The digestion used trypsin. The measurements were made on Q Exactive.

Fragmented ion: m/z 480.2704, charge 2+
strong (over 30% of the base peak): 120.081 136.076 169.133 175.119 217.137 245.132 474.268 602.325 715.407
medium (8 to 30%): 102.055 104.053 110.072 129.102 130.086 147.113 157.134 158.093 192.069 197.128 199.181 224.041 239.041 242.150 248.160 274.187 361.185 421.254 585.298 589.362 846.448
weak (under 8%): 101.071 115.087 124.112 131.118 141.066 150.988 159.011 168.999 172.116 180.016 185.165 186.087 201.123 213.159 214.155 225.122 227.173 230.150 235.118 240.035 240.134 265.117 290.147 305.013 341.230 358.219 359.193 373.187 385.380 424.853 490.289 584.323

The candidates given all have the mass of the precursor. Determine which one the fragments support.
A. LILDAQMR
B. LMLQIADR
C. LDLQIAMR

B fits best.

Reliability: 99%
Explained peaks: y1 = 175.119 | y2 = 290.147 | y3 = 361.185 | y4 = 474.268 | y5 = 602.325 | y6 = 715.407 | y7 = 846.448 | b2 = 245.132 | b3 = 358.219 | y1-NH3 = 158.093 | y5-H2O = 584.323 | y5-NH3 = 585.298 | a2 = 217.137 | LQ-CO internal = 214.155 | LQ internal = 242.150 | immonium Q = 101.071 | immonium M = 104.053